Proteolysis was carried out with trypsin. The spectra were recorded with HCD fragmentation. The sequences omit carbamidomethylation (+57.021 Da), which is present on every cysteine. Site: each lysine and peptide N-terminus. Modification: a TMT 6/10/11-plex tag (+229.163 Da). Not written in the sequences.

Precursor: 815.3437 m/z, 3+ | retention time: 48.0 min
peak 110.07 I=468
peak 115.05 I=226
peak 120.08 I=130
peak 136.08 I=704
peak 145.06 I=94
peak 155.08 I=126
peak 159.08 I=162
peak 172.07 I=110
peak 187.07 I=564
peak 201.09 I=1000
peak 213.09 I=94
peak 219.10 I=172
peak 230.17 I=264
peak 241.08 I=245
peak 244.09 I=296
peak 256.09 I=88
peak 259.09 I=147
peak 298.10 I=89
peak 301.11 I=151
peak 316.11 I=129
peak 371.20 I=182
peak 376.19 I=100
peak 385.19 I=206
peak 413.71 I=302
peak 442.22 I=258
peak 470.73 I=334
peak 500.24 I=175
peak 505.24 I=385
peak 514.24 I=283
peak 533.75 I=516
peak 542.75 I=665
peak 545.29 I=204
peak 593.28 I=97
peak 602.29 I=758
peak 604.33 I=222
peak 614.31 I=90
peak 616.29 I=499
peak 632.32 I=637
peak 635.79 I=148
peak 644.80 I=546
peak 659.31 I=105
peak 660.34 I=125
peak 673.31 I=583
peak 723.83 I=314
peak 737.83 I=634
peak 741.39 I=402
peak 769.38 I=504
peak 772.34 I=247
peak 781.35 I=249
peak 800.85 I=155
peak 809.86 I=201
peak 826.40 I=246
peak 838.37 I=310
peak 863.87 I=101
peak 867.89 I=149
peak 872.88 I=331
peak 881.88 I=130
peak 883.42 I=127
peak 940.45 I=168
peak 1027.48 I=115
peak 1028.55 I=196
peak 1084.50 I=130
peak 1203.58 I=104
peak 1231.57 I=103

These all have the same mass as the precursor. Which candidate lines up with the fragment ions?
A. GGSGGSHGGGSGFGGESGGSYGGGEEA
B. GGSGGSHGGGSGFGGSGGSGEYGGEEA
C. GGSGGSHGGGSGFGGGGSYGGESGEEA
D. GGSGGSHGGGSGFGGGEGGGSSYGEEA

Option A.

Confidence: very strong
Assignments:
- 219.10: y2 +EA
- 545.29: b5
- 632.32: b6 +S
- 769.38: b7 +H
- 385.19: b7^2
- 826.40: b8 +G
- 413.71: b8^2
- 883.42: b9 +G
- 442.22: b9^2
- 940.45: b10 +G
- 470.73: b10^2
- 1027.48: b11 +S
- 514.24: b11^2
- 1084.50: b12 +G
- 542.75: b12^2
- 1231.57: b13 +F
- 616.29: b13^2
- 644.80: b14^2 +G
- 673.31: b15^2 +G
- 737.83: b16^2 +E
- 781.35: b17^2 +S
- 809.86: b18^2 +G
- 838.37: b19^2 +G
- 881.88: b20^2 +S
- 201.09: y2-18
- 614.31: b6-18
- 376.19: b7-18^2
- 505.24: b11-18^2
- 533.75: b12-18^2
- 635.79: b14-18^2
- 772.34: b17-18^2
- 800.85: b18-18^2
- 872.88: b20-18^2
- 604.33: a6
- 741.39: a7
- 1203.58: a13
- 115.05: internal-GG
- 145.06: internal-GS
- 159.08: internal-GE-28
- 172.07: internal-GGG
- 187.07: internal-GE
- 241.08: internal-EE-18
- 244.09: internal-GGE
- 259.09: internal-EE
- 298.10: internal-GEE-18
- 301.11: internal-GGGE
- 316.11: internal-GEE
- 110.07: imm. H
- 120.08: imm. F
- 136.08: imm. Y
- 230.17: whole tag